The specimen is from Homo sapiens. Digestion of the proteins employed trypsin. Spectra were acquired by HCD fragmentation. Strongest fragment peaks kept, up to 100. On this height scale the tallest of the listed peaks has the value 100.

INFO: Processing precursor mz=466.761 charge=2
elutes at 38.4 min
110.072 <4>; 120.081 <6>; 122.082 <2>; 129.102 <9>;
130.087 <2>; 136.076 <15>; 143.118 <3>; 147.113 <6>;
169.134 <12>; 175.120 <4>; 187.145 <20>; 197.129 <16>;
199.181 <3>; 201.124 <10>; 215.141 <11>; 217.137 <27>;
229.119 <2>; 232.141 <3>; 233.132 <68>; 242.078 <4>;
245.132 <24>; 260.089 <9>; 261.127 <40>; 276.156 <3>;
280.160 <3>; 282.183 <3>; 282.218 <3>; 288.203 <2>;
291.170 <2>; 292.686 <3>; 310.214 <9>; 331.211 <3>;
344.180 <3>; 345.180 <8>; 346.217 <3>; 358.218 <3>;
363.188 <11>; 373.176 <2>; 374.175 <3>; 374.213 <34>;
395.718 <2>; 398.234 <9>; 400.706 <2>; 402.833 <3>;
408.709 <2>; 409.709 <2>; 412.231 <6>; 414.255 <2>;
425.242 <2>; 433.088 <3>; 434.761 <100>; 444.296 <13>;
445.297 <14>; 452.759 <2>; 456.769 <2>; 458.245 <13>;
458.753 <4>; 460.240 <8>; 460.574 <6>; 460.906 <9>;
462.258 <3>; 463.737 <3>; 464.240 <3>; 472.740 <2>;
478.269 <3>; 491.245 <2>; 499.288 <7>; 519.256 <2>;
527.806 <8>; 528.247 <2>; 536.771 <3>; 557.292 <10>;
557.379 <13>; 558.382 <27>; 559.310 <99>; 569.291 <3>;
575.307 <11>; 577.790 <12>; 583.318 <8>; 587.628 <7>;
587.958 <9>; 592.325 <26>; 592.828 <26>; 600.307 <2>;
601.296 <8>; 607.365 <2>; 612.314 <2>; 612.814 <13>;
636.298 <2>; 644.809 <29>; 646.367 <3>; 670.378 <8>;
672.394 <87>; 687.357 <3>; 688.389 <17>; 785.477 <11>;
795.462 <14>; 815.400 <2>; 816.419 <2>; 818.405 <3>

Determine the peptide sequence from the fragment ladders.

The precursor at m/z 466.761, charge 2+, has a neutral mass of 931.507 Da.

Stepping through the y ions from the C-terminus, beginning from water plus a proton (19.018):
y1 147.113: +128.095 = K
y2 276.156: +129.043 = E
y3 363.188: +87.032 = S
y4 462.258: +99.070 = V
y5 559.310: +97.052 = P
y6 672.394: +113.084 = L/I
y7 785.477: +113.083 = L/I
Step from the final y ion to the whole peptide (MH+): 147.04 = M(+15.99)

The b-ion series, read from the N-terminus, with a start of 1.007 (one proton):
b2 261.127: +260.120 = maybe L/I + M(+15.99), or P + Y; order not shown
b3 374.213: +113.086 = L/I

Result: M(ox)ILPVSEK, 931.505 Da (calculated). Note that the steps do not separate L from I.

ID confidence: 0.99
What each peak is: 147.113 = y1+ +K, 276.156 = y2+ +E, 363.188 = y3+ +S, 462.258 = y4+ +V, 559.310 = y5+ +P, 280.160 = y5++, 672.394 = y6+ +L, 785.477 = y7+ +I, 261.127 = b2+ +M(ox)I, 374.213 = b3+ +L, 129.102 = y1-H2O+, 130.087 = y1-NH3+, 345.180 = y3-H2O+, 197.129 = b2-CH4SO+, 310.214 = b3-CH4SO+, 233.132 = a2+, 346.217 = a3+, 434.761 = prec-CH4SO++, 458.245 = prec-NH3++